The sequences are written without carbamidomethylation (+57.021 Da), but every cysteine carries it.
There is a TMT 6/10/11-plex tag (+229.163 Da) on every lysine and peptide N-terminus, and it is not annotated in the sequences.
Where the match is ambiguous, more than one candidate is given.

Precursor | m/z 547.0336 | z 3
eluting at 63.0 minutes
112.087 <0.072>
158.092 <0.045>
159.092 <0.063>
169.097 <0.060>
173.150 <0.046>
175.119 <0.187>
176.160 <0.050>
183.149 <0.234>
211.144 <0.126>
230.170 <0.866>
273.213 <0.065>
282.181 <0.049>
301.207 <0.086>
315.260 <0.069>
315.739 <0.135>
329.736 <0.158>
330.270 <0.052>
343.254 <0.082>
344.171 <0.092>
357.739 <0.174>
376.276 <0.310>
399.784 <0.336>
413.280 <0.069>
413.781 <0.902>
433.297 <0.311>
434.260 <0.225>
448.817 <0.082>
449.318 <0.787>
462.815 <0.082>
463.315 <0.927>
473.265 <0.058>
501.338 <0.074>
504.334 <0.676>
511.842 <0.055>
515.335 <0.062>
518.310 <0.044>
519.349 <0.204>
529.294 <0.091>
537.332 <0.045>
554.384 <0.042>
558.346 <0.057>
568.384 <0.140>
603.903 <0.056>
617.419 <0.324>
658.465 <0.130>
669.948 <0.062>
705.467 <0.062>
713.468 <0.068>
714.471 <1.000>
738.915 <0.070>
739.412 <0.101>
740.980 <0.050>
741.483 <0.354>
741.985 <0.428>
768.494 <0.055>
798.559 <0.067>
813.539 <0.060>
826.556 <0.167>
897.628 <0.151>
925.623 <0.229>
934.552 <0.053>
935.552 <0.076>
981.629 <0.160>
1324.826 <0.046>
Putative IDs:
1) AKPAVPLAGK (prob. 99%)
Mods: only the fixed ones; Molecular formula: C68[13C]12H138N15[15N]3O17; Theoretical neutral mass: 1638.0801 Da; Matched intensity: 63%; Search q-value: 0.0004; Protein match: Glucose-1-phosphate adenylyltransferase (glgC, Q31QN4); Position in protein: 25-34; Precursor neutral mass: 1638.079 Da; Residues the ladder does not order: P3-A4
Explained peaks: 714.47 y5 | 463.32 b5++ | 413.78 b4++ | 230.17 whole tag | 504.33 y3 | 617.42 y4 | 433.30 y2 | 376.28 y1 | 183.15 int. PL-CO | 925.62 b5 | 357.74 y5++ | 826.56 b4 | 981.63 y8 | 329.74 b2++ | 897.63 a5 | 568.38 b7++ | 658.47 b2 | 211.14 int. PL | 301.21 b1 | 798.56 a4 | 273.21 a1 | 669.95 y9++ | 813.54 y6 | 169.10 int. PA | 603.90 b8++ | 511.84 b6++ | 282.18 int. PLA

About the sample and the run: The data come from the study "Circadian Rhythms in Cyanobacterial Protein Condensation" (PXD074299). Species sampled: Synechococcus elongatus PCC 7942 = FACHB-805. Pellet and supernatant proteins chloroform-methanol extracted, trypsin digested, TMT labelled and fractionated; nano C18 Reprosil column, 180 min ACN gradient, Orbitrap Fusion Lumos DDA top20 HCD. Experimental condition: strain: PCC 7942; time: dusk; extract: soluble supernatant fraction. Digest: trypsin. Spectra were recorded on Orbitrap Fusion Lumos using HCD fragmentation.